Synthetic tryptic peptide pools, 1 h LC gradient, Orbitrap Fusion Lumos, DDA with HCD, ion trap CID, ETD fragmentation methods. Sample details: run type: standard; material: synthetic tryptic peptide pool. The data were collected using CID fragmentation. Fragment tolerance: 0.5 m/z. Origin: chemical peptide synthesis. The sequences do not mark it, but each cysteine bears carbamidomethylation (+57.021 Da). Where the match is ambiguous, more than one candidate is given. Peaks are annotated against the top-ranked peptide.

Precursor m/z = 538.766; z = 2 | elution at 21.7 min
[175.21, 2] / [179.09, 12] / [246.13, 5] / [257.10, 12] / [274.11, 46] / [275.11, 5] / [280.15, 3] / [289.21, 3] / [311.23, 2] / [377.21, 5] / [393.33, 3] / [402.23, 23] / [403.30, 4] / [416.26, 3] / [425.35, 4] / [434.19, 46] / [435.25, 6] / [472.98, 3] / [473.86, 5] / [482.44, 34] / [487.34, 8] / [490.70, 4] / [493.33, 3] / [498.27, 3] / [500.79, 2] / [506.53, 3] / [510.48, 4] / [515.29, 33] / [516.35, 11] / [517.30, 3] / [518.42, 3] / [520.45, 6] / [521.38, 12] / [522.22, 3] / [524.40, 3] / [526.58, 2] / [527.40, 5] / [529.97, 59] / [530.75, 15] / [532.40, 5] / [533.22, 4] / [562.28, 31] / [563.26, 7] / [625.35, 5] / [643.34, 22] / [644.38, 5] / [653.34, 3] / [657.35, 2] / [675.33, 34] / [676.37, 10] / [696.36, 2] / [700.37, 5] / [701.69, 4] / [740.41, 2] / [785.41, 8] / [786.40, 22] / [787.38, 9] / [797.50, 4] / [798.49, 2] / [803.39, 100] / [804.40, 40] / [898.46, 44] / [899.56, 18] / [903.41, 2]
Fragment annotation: 803.39: y7, 529.97: parent-H2O++, 434.19: y4, 274.11: b2, 898.46: b8, 804.40: y7 isotope, 675.33: y6, 482.44: y8++, 515.29: b4, 562.28: y5, 402.23: b3 or y7++, 643.34: b5, 786.40: y7-NH3, 899.56: b8 isotope, 257.10: b2-NH3, 179.09: y1, 516.35: b4 isotope, 676.37: y6 isotope, 787.38: y7-NH3 isotope, 487.34: a4, 785.41: y7-H2O, 563.26: y5 isotope, 435.25: y4 isotope, 625.35: b5-H2O, 246.13: a2, 700.37: b6, 644.38: b5 isotope, 377.21: y3, 797.50: b7, 416.26: y4-H2O, 280.15: y2, 498.27: b4-NH3, 657.35: y6-H2O, 798.49: b7 isotope
ID: LCQLKGPTC
Probability correct: 0.99
Molecular formula: C44H77N13O14S2; Explained intensity: 85%; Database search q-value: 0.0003; Precursor neutral mass: 1075.517 Da; Termini: one end was not made by the enzyme; Stretches of unproven order: none